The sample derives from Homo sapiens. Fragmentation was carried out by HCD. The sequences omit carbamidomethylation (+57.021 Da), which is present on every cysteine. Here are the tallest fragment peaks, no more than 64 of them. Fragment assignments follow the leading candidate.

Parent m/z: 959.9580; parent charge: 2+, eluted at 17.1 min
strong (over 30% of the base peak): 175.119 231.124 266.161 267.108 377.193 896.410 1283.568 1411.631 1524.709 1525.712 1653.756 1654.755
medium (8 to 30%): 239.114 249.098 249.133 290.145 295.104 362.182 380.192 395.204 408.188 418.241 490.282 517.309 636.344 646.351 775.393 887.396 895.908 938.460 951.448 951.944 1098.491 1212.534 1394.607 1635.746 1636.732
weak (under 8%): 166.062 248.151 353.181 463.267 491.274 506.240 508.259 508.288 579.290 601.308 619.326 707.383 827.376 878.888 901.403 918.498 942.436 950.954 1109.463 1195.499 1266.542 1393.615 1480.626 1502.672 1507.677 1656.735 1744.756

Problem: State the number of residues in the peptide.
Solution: A total of 15 residues.

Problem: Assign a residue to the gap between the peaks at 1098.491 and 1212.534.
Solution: Between the peaks lies a gap of 114.043, matching asparagine (N), for which the residue mass is 114.043.

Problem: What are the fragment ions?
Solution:
mz,ion
175.12,y1
290.15,y2
418.24,y3
517.31,y4
646.35,y5
775.39,y6
938.46,y7
1098.49,y8
1212.53,y9
1283.57,y10
1411.63,y11
1524.71,y12
1653.76,y13
827.38,y13^2+
895.91,y14^2+
266.16,b2
395.20,b3
508.29,b4
636.34,b5
707.38,b6
1195.50,y9-17
1266.54,y10-17
1393.62,y11-18
1394.61,y11-17
1507.68,y12-17
1635.75,y13-18
1636.73,y13-17
887.40,y14-17^2+
248.15,b2-18
249.13,b2-17
377.19,b3-18
490.28,b4-18
619.33,b5-17
950.95,prec-18^2+
951.45,prec-17^2+
239.11,internal HE-28
249.10,internal HE-18
267.11,internal HE
362.18,internal HEL-18
380.19,internal HEL
896.41,y14^2+ iso1
951.94,prec-17^2+ iso1
1525.71,y12 iso1
1654.76,y13 iso1

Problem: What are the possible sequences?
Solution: KHELQANCYEEVKDR (0.99)